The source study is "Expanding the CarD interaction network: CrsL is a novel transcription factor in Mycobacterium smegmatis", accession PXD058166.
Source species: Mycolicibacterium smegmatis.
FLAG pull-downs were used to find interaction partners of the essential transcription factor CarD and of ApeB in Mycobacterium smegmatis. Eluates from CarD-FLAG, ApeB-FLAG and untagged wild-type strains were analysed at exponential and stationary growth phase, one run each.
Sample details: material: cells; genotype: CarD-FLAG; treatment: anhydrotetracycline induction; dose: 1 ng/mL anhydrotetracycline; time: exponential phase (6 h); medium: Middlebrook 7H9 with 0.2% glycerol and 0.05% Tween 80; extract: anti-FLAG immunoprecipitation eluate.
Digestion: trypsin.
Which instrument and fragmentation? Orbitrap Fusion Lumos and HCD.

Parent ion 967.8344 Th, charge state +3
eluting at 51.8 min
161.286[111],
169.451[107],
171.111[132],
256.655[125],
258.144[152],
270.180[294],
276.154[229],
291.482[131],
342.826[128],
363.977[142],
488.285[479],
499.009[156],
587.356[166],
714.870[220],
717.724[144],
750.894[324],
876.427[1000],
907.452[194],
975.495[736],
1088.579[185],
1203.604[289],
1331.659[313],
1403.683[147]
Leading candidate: VAVFAVGEKAEQAQAAGADIVGSDDLIEK
Conf.: probable
PTMs: none; Molecular formula: C126H205N33O45; Calculated monoisotopic mass: 2900.4767 Da; Mass error: +1.6 ppm; Intensity explained: 74%; From protein: Large ribosomal subunit protein uL1 (rplA, A0QS46); Residues: 75-103; Measured neutral mass: 2900.481 Da; Residues whose order the peaks leave open: V1-A2, F4-A5, G7-Q14, G17-A18, G22-I27, E28-K29
Fragment matches: 876.427: y8+, 975.495: y9+, 488.285: b5+, 1331.659: y13+, 270.180: b3+, 1203.604: y11+, 276.154: y2+, 714.870: b14++, 907.452: b19++, 1088.579: y10+, 587.356: b6+, 258.144: y2-H2O+, 171.111: b2+